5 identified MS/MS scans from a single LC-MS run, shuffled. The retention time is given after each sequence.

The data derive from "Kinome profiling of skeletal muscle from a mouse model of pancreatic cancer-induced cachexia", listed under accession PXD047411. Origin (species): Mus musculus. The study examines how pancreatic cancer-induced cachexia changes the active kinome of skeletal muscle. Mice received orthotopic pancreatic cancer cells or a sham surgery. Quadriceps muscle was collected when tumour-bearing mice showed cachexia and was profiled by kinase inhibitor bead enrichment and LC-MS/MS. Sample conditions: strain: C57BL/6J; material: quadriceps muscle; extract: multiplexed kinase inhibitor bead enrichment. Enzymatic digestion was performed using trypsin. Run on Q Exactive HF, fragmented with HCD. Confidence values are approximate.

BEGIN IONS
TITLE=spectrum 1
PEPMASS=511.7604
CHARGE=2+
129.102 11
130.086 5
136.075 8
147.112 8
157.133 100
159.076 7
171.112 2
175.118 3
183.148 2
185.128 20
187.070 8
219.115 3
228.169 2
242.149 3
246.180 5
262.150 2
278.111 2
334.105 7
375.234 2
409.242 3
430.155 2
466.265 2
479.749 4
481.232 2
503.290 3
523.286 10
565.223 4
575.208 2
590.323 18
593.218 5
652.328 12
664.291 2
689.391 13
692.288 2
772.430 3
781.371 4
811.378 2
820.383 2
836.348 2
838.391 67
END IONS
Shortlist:
* AIGEEGGYVK (99%)
Peak labels: y1 147.112, y2 246.180, y3 409.242, y4 466.265, y5 523.286, y6 652.328, y7 781.371, y8 838.391, b2 185.128, b3 242.149, y1-18 129.102, y1-17 130.086, y2-18 228.169, y8-18 820.383, a2 157.133, int. GE-28 159.076, int. IG 171.112, int. GE 187.070, int. GGY 278.111, immonium Y 136.075
RT: 29.0 min

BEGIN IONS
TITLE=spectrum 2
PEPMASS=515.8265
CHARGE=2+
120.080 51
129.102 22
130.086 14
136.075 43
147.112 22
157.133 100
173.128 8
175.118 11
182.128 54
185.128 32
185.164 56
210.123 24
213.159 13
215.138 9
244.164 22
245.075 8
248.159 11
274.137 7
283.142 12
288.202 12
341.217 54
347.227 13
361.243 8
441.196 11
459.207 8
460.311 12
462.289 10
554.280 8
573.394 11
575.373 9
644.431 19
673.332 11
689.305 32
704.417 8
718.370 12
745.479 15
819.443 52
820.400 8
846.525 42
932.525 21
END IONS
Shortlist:
* AITTAILTVK (99%)
Peak labels: y1 147.112, y3 347.227, y4 460.311, y5 573.394, y6 644.431, y7 745.479, y8 846.525, b2 185.128, y1-18 129.102, y1-17 130.086, a2 157.133, int. TTA 274.137
RT: 63.3 min

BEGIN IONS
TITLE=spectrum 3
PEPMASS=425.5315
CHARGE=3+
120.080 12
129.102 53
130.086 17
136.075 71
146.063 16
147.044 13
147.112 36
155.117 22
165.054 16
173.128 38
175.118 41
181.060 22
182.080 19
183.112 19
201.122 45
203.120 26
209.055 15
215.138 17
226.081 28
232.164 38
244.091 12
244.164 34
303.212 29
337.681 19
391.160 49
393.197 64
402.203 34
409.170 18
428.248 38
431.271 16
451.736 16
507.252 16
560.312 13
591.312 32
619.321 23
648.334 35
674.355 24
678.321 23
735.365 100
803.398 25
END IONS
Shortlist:
* ENEVENEQKR (90%)
Peak labels: y1 175.118, y2 303.212, y3 431.271, y4 560.312, y5 674.355, y5^2 337.681, y6 803.398, y6^2 402.203, y7^2 451.736, b2 244.091, y6-18^2 393.197, y8-18^2 507.252, b2-18 226.081
RT: 24.2 min

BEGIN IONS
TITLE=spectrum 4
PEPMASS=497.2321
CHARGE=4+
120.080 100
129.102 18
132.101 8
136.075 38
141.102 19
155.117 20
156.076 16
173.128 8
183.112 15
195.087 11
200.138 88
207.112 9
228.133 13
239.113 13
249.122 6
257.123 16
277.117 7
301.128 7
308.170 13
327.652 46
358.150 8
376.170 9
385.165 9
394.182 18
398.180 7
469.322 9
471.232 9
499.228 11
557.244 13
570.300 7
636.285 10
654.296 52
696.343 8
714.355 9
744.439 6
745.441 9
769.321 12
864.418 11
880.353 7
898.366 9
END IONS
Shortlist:
* NILGHYVGSFEDPYHTH (99%)
Peak labels: y1 156.076, y2 257.123, y3 394.182, y4 557.244, y5 654.296, y5^2 327.652, y6 769.321, y6^2 385.165, y7 898.366, b2 228.133, y2-18 239.113, y3-18 376.170, y5-18 636.285, y7-18 880.353, a2 200.138, int. GH 195.087, int. FE-28 249.122, int. FE 277.117, int. HY 301.128, int. LGH 308.170, int. GHY 358.150, int. PYH 398.180, int. LGHY 471.232, int. PYHT 499.228, immonium F 120.080, immonium Y 136.075
RT: 71.5 min

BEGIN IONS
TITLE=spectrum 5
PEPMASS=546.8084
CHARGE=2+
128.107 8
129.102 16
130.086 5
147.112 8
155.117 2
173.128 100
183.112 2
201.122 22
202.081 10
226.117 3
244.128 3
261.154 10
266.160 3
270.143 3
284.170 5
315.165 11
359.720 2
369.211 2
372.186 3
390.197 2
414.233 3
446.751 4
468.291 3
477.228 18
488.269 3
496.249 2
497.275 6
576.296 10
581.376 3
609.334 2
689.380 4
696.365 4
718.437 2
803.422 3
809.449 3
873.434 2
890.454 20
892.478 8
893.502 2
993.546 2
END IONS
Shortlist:
* VTSSHLAIHK (99%)
Peak labels: y1 147.112, y2 284.170, y4 468.291, y5 581.376, y6 718.437, y6^2 359.720, y8^2 446.751, y9 993.546, y9^2 497.275, b2 201.122, b7 696.365, b8 809.449, y1-18 129.102, y1-17 130.086, y2-18 266.160, y9-18^2 488.269, b2-18 183.112, b3-18 270.143, a2 173.128
RT: 26.1 min